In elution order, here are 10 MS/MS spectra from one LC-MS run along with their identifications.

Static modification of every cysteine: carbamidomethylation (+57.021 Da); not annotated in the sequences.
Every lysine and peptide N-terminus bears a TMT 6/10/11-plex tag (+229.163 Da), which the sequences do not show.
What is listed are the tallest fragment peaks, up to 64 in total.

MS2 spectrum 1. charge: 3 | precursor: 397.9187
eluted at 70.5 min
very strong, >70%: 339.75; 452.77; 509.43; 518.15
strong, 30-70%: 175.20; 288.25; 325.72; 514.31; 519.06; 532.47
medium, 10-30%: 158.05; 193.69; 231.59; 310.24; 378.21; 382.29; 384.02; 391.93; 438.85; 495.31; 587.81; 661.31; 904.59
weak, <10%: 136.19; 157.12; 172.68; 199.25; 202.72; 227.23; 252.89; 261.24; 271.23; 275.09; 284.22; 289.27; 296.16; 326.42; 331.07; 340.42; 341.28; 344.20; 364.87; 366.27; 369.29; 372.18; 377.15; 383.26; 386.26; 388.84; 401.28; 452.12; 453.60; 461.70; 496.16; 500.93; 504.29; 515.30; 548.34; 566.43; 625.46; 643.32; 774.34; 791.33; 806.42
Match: RYELLLR
Chance of being right: 99%
Formula: C52[13C]4H95N14[15N]O13
Monoisotopic mass: 1190.7338 Da
Precursor error: +0.4 ppm
Protein match: ZZ-type domain-containing protein (PAPYR_6904, A0ABQ8UJT9)
Residues whose order the peaks leave open: none
What each peak is: 175.20 y1, 288.25 y2, 401.28 y3, 514.31 y4, 643.32 y5, 806.42 y6, 386.26 b1, 193.69 b1^2, 339.75 b3^2, 904.59 b5, 452.77 b5^2, 509.43 b6^2, 157.12 y1-H2O, 158.05 y1-NH3, 271.23 y2-NH3, 625.46 y5-H2O, 661.31 b3-NH3, 391.93 precursor-H2O^3, 136.19 Y immonium, 515.30 y4 M+1

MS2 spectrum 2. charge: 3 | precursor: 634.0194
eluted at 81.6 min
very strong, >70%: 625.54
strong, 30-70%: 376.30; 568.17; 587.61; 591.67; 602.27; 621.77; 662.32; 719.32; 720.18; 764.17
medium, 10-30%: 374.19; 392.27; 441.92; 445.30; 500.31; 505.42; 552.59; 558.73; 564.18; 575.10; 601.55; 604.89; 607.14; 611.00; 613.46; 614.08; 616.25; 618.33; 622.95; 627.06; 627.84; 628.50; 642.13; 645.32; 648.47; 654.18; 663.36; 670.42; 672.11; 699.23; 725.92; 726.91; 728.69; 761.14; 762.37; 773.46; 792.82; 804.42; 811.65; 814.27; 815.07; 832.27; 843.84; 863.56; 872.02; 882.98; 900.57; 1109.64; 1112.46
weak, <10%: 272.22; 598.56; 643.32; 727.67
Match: AVGEQSVVQQSLAQAR
Chance of being right: 90%
Formula: C77[13C]4H139N24[15N]O27
Monoisotopic mass: 1899.0377 Da
Precursor error: -0.7 ppm
Protein match: WW domain-containing protein (PAPYR_10386, A0ABQ8U8R0)
Residues whose order the peaks leave open: A1-V7, Q14-A15
What each peak is: 374.19 y3, 445.30 y4, 645.32 y6, 773.46 y7, 900.57 b7, 500.31 b8^2, 672.11 b11^2, 728.69 b12^2, 764.17 b13^2, 863.56 b15^2, 719.32 b12-H2O^2

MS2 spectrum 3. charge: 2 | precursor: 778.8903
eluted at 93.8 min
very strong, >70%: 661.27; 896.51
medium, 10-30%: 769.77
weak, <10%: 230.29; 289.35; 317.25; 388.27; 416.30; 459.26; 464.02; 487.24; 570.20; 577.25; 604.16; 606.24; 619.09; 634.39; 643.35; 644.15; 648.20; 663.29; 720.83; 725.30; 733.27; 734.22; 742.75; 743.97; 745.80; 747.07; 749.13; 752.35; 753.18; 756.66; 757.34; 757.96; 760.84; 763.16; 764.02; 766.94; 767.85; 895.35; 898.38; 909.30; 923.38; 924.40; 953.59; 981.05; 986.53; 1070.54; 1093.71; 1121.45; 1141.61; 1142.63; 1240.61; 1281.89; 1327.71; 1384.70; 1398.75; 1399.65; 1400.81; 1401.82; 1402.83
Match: SVAFFDGPACTR
Chance of being right: 99%
Formula: C66[13C]4H106N17[15N]O20S
Monoisotopic mass: 1555.7656 Da
Precursor error: +0.3 ppm
Protein match: Uncharacterized protein (PAPYR_5712, A0ABQ8UGY1)
Residues whose order the peaks leave open: F5-D6, P8-R12
What each peak is: 661.27 y6, 923.38 y8, 1070.54 y9, 1141.61 y10, 1240.61 y11, 317.25 b1, 416.30 b2, 487.24 b3, 634.39 b4, 896.51 b6, 953.59 b7, 769.77 precursor-H2O^2, 924.40 y8 M+1, 1142.63 y10 M+1

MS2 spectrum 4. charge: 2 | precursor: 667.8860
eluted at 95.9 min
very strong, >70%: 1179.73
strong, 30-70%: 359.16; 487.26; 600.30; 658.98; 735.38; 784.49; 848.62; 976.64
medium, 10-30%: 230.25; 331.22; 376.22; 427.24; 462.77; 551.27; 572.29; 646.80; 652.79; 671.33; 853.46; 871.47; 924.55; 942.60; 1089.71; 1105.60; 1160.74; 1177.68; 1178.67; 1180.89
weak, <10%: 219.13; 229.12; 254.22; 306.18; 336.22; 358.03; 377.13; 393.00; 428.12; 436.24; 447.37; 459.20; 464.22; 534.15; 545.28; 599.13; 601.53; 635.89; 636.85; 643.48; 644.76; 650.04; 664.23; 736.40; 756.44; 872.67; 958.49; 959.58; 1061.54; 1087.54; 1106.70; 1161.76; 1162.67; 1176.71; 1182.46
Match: EQLAISAFAR
Chance of being right: 99%
Formula: C57[13C]4H100N15[15N]O17
Monoisotopic mass: 1333.7557 Da
Precursor error: +1.3 ppm
Protein match: T-complex protein 1 subunit alpha (PAPYR_5916, A0ABQ8UGI0)
Residues whose order the peaks leave open: none
What each peak is: 464.22 y4, 551.27 y5, 664.23 y6, 735.38 y7, 848.62 y8, 976.64 y9, 359.16 b1, 487.26 b2, 600.30 b3, 671.33 b4, 784.49 b5, 871.47 b6, 942.60 b7, 1089.71 b8, 1160.74 b9, 229.12 y2-NH3, 376.22 y3-NH3, 958.49 y9-H2O, 959.58 y9-NH3, 853.46 b6-H2O, 924.55 b7-H2O, 331.22 a1, 459.20 a2, 572.29 a3, 643.48 a4, 756.44 a5, 1061.54 a8, 658.98 precursor-H2O^2, 377.13 y3-NH3 M+1, 736.40 y7 M+1, 1161.76 b9 M+1

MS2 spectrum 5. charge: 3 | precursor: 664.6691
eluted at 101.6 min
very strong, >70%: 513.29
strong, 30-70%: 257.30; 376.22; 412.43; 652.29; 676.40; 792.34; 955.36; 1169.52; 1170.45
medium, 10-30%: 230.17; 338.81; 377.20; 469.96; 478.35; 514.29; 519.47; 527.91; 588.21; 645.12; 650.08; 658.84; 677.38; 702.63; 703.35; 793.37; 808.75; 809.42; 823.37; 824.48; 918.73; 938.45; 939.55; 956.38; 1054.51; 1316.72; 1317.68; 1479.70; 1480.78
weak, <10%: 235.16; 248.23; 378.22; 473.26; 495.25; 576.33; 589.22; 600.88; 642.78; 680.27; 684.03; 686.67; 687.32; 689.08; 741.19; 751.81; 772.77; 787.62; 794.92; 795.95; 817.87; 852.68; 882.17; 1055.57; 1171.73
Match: NEDGFYVDFYHK
Chance of being right: 99%
Formula: C88[13C]8H132N18[15N]2O26
Monoisotopic mass: 1990.9831 Da
Precursor error: +1.2 ppm
Protein match: Uncharacterized protein (PAPYR_690, A0ABQ8UW39)
Residues whose order the peaks leave open: N1-E2
What each peak is: 376.22 y1, 513.29 y2, 257.30 y2^2, 676.40 y3, 338.81 y3^2, 823.37 y4, 412.43 y4^2, 938.45 y5, 519.47 y6^2, 600.88 y7^2, 703.35 y9^2, 473.26 b2, 588.21 b3, 645.12 b4, 792.34 b5, 955.36 b6, 478.35 b6^2, 1054.51 b7, 527.91 b7^2, 1169.52 b8, 1479.70 b10, 808.75 b11^2, 495.25 y2-H2O, 576.33 b8-H2O^2, 377.20 y1 M+1, 514.29 y2 M+1, 589.22 b3 M+1, 677.38 y3 M+1, 793.37 b5 M+1, 939.55 y5 M+1, 956.38 b6 M+1, 1055.57 b7 M+1, 1170.45 b8 M+1, 1480.78 b10 M+1

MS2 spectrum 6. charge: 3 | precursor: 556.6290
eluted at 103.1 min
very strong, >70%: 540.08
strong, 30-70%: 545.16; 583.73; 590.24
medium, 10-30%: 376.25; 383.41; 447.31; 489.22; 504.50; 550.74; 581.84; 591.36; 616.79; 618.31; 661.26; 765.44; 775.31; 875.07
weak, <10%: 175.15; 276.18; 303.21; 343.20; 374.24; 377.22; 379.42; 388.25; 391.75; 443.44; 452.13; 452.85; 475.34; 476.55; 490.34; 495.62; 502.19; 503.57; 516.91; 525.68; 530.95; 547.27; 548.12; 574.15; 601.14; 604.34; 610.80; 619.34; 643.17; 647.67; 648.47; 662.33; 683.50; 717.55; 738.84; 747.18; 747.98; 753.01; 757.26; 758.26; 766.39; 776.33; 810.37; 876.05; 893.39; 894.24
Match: IFGAFQNATDAQR
Chance of being right: 99%
Formula: C71[13C]4H115N20[15N]O22
Monoisotopic mass: 1666.8630 Da
Precursor error: +1.3 ppm
Protein match: Mitogen-activated protein kinase (PAPYR_8005, A0ABQ8UBN5)
Residues whose order the peaks leave open: F2-G3
What each peak is: 175.15 y1, 303.21 y2, 374.24 y3, 489.22 y4, 590.24 y5, 661.26 y6, 775.31 y7, 388.25 y7^2, 452.13 y8^2, 525.68 y9^2, 343.20 b1, 547.27 b3, 618.31 b4, 765.44 b5, 383.41 b5^2, 893.39 b6, 447.31 b6^2, 504.50 b7^2, 540.08 b8^2, 550.74 precursor-H2O^3, 591.36 y5 M+1, 619.34 b4 M+1, 662.33 y6 M+1, 766.39 b5 M+1, 776.33 y7 M+1

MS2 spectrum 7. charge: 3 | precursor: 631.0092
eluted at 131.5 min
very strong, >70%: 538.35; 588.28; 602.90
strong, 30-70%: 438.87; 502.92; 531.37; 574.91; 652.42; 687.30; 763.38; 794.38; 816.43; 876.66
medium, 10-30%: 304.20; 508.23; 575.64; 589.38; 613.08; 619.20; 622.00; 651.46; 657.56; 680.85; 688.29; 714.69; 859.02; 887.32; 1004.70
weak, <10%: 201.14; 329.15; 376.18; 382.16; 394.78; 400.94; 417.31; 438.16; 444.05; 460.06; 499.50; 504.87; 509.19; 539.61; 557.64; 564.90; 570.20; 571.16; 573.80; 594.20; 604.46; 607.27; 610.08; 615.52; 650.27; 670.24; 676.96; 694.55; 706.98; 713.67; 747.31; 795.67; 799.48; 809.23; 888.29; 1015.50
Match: AYADLLQAEVGNLER
Chance of being right: 99%
Formula: C80[13C]4H136N21[15N]O27
Monoisotopic mass: 1890.0050 Da
Precursor error: +0.4 ppm
Protein match: B box-type domain-containing protein (PAPYR_3762, A0ABQ8ULH0)
Residues whose order the peaks leave open: A1-Y2, A3-D4
What each peak is: 304.20 y2, 417.31 y3, 531.37 y4, 588.28 y5, 687.30 y6, 816.43 y7, 887.32 y8, 1015.50 y9, 508.23 y9^2, 564.90 y10^2, 714.69 y13^2, 650.27 b4, 763.38 b5, 876.66 b6, 438.87 b6^2, 1004.70 b7, 502.92 b7^2, 538.35 b8^2, 602.90 b9^2, 652.42 b10^2, 680.85 b11^2, 794.38 b13^2, 859.02 b14^2, 499.50 y9-H2O^2, 589.38 y5 M+1, 688.29 y6 M+1, 888.29 y8 M+1

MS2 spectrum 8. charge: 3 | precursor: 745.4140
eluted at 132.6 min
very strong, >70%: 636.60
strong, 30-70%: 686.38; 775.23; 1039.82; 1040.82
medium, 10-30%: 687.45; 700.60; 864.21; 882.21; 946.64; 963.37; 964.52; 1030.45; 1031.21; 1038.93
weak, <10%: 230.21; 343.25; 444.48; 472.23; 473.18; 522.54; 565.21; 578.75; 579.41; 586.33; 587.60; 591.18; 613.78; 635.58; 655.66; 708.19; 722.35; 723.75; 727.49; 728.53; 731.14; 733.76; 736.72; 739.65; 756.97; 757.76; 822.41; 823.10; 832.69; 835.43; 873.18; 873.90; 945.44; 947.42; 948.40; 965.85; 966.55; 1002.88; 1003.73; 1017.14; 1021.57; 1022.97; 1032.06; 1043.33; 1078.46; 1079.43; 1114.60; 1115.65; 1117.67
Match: LEVDKIDQLMTWER
Chance of being right: 99%
Formula: C94[13C]8H166N22[15N]2O29S
Monoisotopic mass: 2233.2182 Da
Precursor error: +0.9 ppm
Protein match: Uncharacterized protein (PAPYR_6531, A0ABQ8UEZ3)
Residues whose order the peaks leave open: V3-D4, W12-E13
What each peak is: 591.18 y4, 722.35 y5, 835.43 y6, 963.37 y7, 1078.46 y8, 775.23 y10^2, 882.21 y12^2, 946.64 y13^2, 343.25 b1, 686.38 b4, 522.54 b5^2, 636.60 b7^2, 700.60 b8^2, 756.97 b9^2, 822.41 b10^2, 873.18 b11^2, 1030.45 b13^2, 864.21 b11-H2O^2, 687.45 b4 M+1

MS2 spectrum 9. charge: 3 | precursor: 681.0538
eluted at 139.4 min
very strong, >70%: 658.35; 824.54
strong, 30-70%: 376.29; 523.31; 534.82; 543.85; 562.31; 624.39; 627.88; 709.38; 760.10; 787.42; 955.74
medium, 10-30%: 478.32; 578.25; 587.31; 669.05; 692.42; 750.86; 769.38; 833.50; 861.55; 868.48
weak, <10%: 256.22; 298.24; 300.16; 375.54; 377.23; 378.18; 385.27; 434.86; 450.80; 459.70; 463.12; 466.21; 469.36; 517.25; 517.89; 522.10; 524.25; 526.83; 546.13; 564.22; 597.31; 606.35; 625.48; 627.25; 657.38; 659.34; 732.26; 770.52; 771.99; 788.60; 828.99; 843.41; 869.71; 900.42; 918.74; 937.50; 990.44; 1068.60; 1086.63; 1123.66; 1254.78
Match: DITVPISPAMYTFK
Chance of being right: 99%
Formula: C90[13C]8H155N17[15N]2O25S
Monoisotopic mass: 2040.1371 Da
Precursor error: +1.2 ppm
Residues whose order the peaks leave open: D1-V4, P5-I6
What each peak is: 376.29 y1, 523.31 y2, 624.39 y3, 787.42 y4, 459.70 y5^2, 1086.63 y7, 543.85 y7^2, 587.31 y8^2, 692.42 y10^2, 658.35 b4, 868.48 b6, 478.32 b7^2, 526.83 b8^2, 1123.66 b9, 562.31 b9^2, 1254.78 b10, 627.88 b10^2, 709.38 b11^2, 760.10 b12^2, 833.50 b13^2, 606.35 y3-H2O, 769.38 y4-H2O, 900.42 y5-H2O, 1068.60 y7-H2O, 534.82 y7-H2O^2, 578.25 y8-H2O^2, 937.50 b7-H2O, 469.36 b7-H2O^2, 517.89 b8-H2O^2, 750.86 b12-H2O^2, 824.54 b13-H2O^2, 377.23 y1 M+1, 524.25 y2 M+1, 625.48 y3 M+1, 659.34 b4 M+1, 770.52 y4-H2O M+1, 788.60 y4 M+1

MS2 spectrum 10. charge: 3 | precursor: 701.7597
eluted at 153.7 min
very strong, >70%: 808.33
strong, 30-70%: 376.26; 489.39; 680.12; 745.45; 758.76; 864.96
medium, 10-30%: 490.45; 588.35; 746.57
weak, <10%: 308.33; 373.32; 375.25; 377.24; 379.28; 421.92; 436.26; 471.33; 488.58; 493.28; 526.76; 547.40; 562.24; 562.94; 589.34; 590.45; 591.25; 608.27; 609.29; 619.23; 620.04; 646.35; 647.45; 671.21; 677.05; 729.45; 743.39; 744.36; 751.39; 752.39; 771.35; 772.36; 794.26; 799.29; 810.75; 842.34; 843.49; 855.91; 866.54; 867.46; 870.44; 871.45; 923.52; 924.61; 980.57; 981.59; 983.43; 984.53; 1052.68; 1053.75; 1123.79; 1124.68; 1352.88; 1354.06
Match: GFLVVPPLAGGDYVLK
Chance of being right: 99%
Formula: C96[13C]8H165N19[15N]2O24
Monoisotopic mass: 2102.2545 Da
Precursor error: +1.3 ppm
Protein match: Actin-binding protein F (PAPYR_115, A0ABQ8UXR4)
Residues whose order the peaks leave open: G1-V4, P6-L8
What each peak is: 376.26 y1, 489.39 y2, 588.35 y3, 751.39 y4, 866.54 y5, 980.57 y7, 680.12 y11^2, 646.35 b4, 745.45 b5, 1052.68 b8, 1123.79 b9, 562.24 b9^2, 677.05 b12^2, 758.76 b13^2, 808.33 b14^2, 864.96 b15^2, 377.24 y1 M+1, 490.45 y2 M+1, 589.34 y3 M+1, 647.45 b4 M+1, 746.57 b5 M+1, 752.39 y4 M+1, 867.46 y5 M+1, 981.59 y7 M+1, 1053.75 b8 M+1

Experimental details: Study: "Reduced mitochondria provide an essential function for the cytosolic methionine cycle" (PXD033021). The sample material stems from Paratrimastix pyriformis. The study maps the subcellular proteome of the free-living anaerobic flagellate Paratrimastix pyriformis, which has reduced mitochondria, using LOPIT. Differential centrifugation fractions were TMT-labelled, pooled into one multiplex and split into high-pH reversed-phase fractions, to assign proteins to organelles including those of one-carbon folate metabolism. Sample conditions: material: cells; tmt channels: differential centrifugation subcellular fractions (LOPIT). Enzyme: trypsin. MS/MS on Orbitrap Fusion, fragmentation by CID. Fragments were measured at unit resolution, so match them within 0.5 m/z.